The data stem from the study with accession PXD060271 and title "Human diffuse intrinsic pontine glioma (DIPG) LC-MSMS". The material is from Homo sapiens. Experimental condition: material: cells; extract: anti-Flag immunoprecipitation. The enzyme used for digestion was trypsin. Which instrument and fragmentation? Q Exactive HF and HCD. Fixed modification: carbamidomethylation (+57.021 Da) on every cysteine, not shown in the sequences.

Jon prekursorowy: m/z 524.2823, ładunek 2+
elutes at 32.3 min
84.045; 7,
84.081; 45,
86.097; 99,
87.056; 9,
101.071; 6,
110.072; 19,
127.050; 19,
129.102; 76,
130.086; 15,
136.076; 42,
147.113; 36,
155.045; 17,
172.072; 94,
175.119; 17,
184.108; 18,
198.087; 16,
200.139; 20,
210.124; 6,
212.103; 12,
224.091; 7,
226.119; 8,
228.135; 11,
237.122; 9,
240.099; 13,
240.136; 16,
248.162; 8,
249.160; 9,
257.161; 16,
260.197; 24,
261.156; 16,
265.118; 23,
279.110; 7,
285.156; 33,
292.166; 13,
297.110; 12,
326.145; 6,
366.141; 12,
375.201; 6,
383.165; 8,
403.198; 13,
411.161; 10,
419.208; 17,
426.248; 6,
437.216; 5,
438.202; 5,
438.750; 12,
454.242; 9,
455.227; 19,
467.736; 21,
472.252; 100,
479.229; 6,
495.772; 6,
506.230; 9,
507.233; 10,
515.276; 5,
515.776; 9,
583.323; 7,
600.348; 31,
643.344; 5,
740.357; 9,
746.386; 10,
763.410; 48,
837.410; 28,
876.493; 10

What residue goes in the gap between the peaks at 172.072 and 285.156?
gap=113.084; residue=leucine or isoleucine (L/I); residue mass=113.084

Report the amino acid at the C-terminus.
It is lysine (K).

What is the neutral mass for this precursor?
From (m/z − 1.00728) × 2 we get 1046.550 Da.

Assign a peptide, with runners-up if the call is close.
GNIYKPNNK (99%)

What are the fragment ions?
84.08 imm K-NH3 | 86.10 imm L/I | 87.06 imm N | 129.10 y1-H2O | 130.09 y1-NH3 | 136.08 imm Y | 147.11 y1 | 155.05 b2-NH3 | 172.07 b2 | 184.11 internal PN-CO | 200.14 internal NI-CO | 212.10 internal PN | 228.14 internal NI | 257.16 a3 | 261.16 y2 | 285.16 b3 | 292.17 y5-NH3++ | 326.15 internal PNN | 375.20 y3 | 438.75 y7++ | 454.24 y4-H2O | 455.23 y4-NH3 | 472.25 y4 | 495.77 y8++ | 515.28 parent-H2O++ | 583.32 y5-NH3 | 600.35 y5 | 746.39 y6-NH3 | 763.41 y6 | 876.49 y7